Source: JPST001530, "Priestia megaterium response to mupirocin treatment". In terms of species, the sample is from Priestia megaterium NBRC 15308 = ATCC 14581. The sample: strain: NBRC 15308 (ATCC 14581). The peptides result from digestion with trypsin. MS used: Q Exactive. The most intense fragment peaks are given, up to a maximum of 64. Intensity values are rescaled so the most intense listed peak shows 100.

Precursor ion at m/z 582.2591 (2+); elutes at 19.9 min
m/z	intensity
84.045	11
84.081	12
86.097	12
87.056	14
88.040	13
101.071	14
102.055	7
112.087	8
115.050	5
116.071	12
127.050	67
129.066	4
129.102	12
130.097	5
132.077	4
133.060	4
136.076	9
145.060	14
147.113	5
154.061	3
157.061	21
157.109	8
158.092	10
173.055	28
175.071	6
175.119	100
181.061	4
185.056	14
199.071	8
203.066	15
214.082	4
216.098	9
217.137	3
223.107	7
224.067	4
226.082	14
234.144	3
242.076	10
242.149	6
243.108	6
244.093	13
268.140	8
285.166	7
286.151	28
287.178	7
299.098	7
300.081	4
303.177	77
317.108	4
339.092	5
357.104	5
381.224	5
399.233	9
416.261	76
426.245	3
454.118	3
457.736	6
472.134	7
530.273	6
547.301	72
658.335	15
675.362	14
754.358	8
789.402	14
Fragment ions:
84.05,immonium Q-NH3
86.10,immonium L/I
87.06,immonium N
88.04,immonium D
101.07,immonium Q
112.09,immonium R-NH3
145.06,a2
157.11,y1-H2O
158.09,y1-NH3
173.06,b2
175.07,DS-CO internal
175.12,y1
185.06,DS-H2O internal
203.07,DS internal
242.08,b3-H2O
242.15,LQ internal
243.11,NQ internal
285.17,y2-H2O
286.15,y2-NH3
299.10,SDN-H2O internal
303.18,y2
317.11,SDN internal
357.10,b4-H2O
399.23,y3-NH3
416.26,y3
472.13,b5-NH3
530.27,y4-NH3
547.30,y4
658.34,y5-NH3
675.36,y5
789.40,y6
Interpretation: GDSDNQMLQR
Confidence: almost certain, 99%
PTMs: none
Elemental formula: C44H74N16O19S
Share of listed intensity explained: 69%
Cleavages seen: 7 of 9
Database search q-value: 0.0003
Organism: Priestia megaterium
Neutral mass: 1162.504 Da